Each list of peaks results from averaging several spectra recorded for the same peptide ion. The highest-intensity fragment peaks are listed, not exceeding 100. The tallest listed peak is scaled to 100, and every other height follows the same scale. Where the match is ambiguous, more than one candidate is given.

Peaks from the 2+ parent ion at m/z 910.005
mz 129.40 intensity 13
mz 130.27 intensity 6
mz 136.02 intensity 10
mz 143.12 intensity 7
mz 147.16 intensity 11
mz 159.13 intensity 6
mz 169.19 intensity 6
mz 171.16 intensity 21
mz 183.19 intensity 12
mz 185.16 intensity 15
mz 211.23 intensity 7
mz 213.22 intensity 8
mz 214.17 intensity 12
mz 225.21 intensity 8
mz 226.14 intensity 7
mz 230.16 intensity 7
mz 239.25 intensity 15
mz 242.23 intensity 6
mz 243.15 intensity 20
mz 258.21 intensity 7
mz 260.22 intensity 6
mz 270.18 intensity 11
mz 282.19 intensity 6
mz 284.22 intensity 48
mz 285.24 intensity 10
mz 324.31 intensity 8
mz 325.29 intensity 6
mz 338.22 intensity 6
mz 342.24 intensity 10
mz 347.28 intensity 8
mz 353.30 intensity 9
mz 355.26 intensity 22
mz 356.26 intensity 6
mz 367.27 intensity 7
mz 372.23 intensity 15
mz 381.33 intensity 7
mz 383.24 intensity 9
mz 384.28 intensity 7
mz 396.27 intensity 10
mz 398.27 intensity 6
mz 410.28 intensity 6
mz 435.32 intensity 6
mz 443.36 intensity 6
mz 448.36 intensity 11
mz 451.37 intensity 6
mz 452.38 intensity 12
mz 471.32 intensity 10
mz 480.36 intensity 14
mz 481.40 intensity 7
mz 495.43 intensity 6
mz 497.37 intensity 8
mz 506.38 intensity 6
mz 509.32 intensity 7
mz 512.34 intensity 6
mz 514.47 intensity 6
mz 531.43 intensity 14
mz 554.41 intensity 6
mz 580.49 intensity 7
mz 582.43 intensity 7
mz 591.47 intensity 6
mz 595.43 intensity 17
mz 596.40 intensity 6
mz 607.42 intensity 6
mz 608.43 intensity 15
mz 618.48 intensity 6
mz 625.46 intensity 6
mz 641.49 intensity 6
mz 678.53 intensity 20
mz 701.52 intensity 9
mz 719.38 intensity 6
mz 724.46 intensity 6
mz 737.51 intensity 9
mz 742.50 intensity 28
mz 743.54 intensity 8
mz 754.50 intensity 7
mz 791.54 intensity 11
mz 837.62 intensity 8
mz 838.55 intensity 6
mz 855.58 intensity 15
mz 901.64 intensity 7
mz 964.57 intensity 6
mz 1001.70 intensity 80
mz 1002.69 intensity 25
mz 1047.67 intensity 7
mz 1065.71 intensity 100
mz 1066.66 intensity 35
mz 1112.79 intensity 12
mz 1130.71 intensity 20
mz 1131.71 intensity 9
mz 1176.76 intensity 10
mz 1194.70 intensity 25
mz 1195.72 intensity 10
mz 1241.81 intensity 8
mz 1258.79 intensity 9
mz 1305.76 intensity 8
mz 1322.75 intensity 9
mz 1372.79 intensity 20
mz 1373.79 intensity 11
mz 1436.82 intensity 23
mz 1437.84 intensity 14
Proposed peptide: IGLVNQEPLLFM(+15.99)TSIK
How sure: very high
Close rivals: n/a
Molecular formula: C83H139N19O24S
Assignments:
a2	143.12
y1	147.16
b2	171.16
y2-18	242.23
y2	260.22
b3	284.22
y3	347.28
a4	355.26
b4	383.24
y4	448.36
b5-17	480.36
b5	497.37
y5	595.43
y5 13C	596.40
b6-18	607.42
b6-17	608.43
b6	625.46
y6-18	724.46
b7-17	737.51
y6	742.50
y6 13C	743.54
b7	754.50
y7-18	837.62
y7	855.58
b9	964.57
y9-18	1047.67
y9	1065.71
y9 13C	1066.66
y10-18	1176.76
y10	1194.70
y10 13C	1195.72
y11-17	1305.76
y11	1322.75
y12	1436.82
y12 13C	1437.84

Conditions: The specimen is from Zea mays. The spectra were recorded with HCD fragmentation. Fragment tolerance: 0.5 m/z.